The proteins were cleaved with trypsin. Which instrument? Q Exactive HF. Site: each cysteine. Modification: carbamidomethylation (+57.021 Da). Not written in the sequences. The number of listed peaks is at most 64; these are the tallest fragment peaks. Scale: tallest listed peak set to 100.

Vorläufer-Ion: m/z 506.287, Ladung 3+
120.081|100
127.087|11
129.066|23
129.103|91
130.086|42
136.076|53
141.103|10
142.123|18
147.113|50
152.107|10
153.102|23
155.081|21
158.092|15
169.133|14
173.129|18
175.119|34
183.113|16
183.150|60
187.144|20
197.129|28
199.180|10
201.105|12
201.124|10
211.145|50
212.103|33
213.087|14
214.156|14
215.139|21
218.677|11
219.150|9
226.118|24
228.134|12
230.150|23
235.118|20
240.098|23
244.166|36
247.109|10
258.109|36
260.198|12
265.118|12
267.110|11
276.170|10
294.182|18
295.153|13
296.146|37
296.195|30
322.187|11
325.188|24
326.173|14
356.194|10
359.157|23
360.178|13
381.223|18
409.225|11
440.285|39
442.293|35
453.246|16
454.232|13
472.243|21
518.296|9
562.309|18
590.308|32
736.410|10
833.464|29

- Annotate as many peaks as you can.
  129.103 (y1-18), 130.086 (y1-17), 147.113 (y1), 187.144 (a2), 197.129 (b2-18), 215.139 (b2), 244.166 (y2), 326.173 (b3-18), 381.223 (y3), 454.232 (b4-18), 472.243 (b4), 736.410 (y6), 833.464 (y7)

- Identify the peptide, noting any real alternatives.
  LTEQIVPNLQHPK 99%

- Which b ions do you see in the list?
  b2 and b4.

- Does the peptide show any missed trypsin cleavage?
  It has none.

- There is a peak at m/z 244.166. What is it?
  Ion: y2. m/z: 244.166. Corresponds to the last 2 residues (PK), charge 1+.